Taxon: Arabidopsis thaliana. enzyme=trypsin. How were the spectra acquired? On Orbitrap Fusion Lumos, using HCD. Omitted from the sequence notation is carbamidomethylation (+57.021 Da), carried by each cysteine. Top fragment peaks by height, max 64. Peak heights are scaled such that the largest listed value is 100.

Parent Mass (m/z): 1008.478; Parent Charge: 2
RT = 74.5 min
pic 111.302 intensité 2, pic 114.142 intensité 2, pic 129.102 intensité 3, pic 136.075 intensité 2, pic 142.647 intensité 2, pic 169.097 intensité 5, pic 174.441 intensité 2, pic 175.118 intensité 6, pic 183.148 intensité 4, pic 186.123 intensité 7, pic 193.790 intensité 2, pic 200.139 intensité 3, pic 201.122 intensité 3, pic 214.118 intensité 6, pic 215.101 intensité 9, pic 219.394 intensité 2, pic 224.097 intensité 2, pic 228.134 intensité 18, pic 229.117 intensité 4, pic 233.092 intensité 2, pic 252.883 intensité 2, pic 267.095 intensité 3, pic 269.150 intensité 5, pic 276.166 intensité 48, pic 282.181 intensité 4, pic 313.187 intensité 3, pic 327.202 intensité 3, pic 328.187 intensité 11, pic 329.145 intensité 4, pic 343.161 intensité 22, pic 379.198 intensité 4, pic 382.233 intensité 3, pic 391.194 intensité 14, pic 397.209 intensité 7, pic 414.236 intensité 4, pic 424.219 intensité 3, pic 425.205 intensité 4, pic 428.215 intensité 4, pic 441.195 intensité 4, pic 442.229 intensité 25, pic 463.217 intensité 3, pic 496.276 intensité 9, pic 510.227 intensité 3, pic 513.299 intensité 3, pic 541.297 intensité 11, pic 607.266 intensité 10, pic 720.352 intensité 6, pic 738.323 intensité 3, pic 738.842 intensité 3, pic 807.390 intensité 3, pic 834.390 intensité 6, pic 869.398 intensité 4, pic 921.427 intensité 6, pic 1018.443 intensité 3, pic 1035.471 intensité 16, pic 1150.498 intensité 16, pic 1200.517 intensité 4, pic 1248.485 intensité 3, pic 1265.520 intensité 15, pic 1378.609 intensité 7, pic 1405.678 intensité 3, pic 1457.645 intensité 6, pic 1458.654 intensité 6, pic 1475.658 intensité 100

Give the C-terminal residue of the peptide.
Arginine (R).

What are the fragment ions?
175.118: y1
186.123: int NV-CO
200.139: int LN-CO
201.122: int DL-CO
214.118: int NV
215.101: b2
228.134: int LN
229.117: int DL
276.166: y2
327.202: int LNV
328.187: b3
343.161: int DLN
391.194: y3
414.236: a4
424.219: b4-H2O
425.205: b4-NH3
441.195: int PLDD
442.229: b4
513.299: a5
541.297: b5
607.266: y5
720.352: y6
834.390: y7
921.427: y8
1018.443: y9-NH3
1035.471: y9
1150.498: y10
1248.485: y11-NH3
1265.520: y11
1378.609: y12
1457.645: y13-H2O
1458.654: y13-H2O M+1
1475.658: y13

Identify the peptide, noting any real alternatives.
VDLNVPLDDNSNITDDTR
ID confidence: 99%

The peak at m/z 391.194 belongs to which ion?
At m/z 391.194 the ion is y3, which denotes the last 3 residues (DTR), charge 1+.